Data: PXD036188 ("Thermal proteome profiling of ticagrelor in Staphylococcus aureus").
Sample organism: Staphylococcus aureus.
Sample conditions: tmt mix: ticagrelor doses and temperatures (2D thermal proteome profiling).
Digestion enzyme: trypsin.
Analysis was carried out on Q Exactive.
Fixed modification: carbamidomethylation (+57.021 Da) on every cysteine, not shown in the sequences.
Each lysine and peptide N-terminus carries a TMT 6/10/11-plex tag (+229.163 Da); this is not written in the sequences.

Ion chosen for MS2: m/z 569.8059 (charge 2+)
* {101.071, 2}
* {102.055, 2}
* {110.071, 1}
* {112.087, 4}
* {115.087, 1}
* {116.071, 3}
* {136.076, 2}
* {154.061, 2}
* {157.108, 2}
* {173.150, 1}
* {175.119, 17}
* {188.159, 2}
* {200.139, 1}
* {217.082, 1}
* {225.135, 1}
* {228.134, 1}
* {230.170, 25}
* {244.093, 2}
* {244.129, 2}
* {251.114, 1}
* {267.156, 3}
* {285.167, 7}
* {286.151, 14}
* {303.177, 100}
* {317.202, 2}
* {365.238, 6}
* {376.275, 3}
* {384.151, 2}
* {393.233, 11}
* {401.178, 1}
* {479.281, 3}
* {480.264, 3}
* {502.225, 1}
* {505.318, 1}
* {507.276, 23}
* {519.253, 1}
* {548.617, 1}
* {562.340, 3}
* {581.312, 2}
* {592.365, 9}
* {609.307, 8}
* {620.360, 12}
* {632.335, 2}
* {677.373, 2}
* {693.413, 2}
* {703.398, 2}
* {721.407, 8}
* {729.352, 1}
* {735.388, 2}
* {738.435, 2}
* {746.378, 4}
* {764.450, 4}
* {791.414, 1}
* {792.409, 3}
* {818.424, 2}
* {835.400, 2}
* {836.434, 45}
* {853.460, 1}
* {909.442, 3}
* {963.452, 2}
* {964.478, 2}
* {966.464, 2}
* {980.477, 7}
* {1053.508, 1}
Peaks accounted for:
175.119  y(1) +R
303.177  y(2) +Q
519.253  y(4) +TD
632.335  y(5) +I
746.378  y(6) +N
393.233  b(1) +Y
507.276  b(2) +N
620.360  b(3) +I
721.407  b(4) +T
836.434  b(5) +D
157.108  y(1)-H2O
285.167  y(2)-H2O
286.151  y(2)-NH3
401.178  y(3)-NH3
502.225  y(4)-NH3
729.352  y(6)-NH3
703.398  b(4)-H2O
818.424  b(5)-H2O
365.238  a(1)
479.281  a(2)
592.365  a(3)
693.413  a(4)
200.139  internal NI-CO
217.082  internal TD
228.134  internal NI
244.093  internal DQ
101.071  immonium Q
112.087  immonium R-NH3
136.076  immonium Y
230.170  whole tag
Potential peptides:
1. YNITDQR [confident, 99%]
Formula: C46[13C]4H80N13[15N]O16 | Monoisotopic mass: 1137.5981 Da | Share of listed intensity explained: 80% | Species: Staphylococcus aureus | Stretches of unproven order: none